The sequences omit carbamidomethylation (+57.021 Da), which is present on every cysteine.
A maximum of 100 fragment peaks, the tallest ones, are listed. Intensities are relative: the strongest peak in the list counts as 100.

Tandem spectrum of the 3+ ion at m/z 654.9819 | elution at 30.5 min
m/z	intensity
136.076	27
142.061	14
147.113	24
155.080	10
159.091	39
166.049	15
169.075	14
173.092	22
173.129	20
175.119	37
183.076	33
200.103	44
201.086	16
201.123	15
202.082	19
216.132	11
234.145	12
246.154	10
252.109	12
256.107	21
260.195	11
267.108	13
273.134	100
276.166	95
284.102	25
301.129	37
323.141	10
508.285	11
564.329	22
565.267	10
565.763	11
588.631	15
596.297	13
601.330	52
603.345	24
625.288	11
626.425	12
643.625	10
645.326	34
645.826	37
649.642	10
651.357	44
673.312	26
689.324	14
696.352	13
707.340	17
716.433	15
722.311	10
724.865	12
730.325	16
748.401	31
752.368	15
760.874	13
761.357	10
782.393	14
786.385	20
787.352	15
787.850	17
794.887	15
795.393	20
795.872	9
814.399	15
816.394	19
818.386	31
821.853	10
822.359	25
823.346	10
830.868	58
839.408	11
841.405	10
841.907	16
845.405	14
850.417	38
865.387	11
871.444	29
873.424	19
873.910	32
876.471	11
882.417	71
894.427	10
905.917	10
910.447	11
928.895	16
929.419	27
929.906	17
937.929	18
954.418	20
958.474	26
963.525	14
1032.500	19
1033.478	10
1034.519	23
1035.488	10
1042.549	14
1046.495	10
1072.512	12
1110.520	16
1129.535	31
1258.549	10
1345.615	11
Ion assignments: y14++ at 882.417, b2+ at 200.103, y14-CH4SO++ at 850.417, b2-NH3+ at 183.076, y14-NH3++ at 873.910, y13++ at 818.386, y1+ at 147.113, y5+ at 603.345, y13-CH4SO++ at 786.385, y15-NH3++ at 937.929, y12-NH3++ at 752.368, y6+ at 716.433, y9-CH4SO+ at 1042.549, y11++ at 696.352, y12++ at 760.874, y2+ at 260.195, b12-H2O++ at 722.311
Sequences that fit:
1) AQQDEERM[Oxidation]DQLTNQLK (0.90)
Mods: oxidation on M8 | Elemental formula: C78H131N25O32S | Matched intensity: 20% | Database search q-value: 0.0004 | Residues the ladder does not order: A1-Q2, E6-Q10, T12-Q14

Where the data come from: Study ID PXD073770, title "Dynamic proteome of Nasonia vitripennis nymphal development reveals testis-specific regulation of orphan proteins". The sample is from Nasonia vitripennis. The protein sample was treated with trypsin for digestion. Recorded on Q Exactive HF.